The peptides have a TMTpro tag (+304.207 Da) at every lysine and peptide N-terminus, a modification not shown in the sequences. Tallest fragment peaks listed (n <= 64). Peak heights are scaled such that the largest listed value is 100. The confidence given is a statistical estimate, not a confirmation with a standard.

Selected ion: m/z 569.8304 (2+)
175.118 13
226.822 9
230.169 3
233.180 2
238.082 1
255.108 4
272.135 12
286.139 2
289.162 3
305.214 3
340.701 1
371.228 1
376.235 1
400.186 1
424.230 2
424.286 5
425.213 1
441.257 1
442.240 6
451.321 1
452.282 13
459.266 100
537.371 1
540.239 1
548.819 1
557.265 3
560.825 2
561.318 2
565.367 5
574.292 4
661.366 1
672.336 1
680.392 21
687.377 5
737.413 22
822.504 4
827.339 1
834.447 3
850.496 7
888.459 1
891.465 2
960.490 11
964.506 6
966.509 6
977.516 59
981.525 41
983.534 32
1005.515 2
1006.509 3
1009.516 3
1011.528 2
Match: FIDGINR (60%); FIDGLNR (35%)
Precursor neutral mass: 1137.646 Da
Explained peaks for the first candidate: y1 175.118 | y2-NH3 272.135 | internal IDG 286.139 | y2 289.162 | tag ion 305.214 | a1 424.286 | y4-H2O 441.257 | y4-NH3 442.240 | b1 452.282 | y4 459.266 | a2 537.371 | y5-NH3 557.265 | prec-H2O++ 560.825 | prec-NH3++ 561.318 | b2 565.367 | y5 574.292 | b3 680.392 | y6 687.377 | b4 737.413 | a5 822.504 | b5 850.496

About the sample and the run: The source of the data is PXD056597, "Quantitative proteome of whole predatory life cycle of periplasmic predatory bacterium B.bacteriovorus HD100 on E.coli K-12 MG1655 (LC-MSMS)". Sample organism: Bdellovibrio bacteriovorus HD100. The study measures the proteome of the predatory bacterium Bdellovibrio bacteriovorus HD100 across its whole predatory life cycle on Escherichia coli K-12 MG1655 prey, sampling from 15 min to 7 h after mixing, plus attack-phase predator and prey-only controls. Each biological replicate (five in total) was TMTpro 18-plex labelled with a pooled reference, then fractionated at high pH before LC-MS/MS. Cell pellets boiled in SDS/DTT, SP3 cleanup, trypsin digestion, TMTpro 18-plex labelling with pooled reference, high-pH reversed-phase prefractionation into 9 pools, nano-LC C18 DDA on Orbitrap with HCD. Peptides were produced with trypsin as the protease. The data come from Orbitrap Fusion Lumos.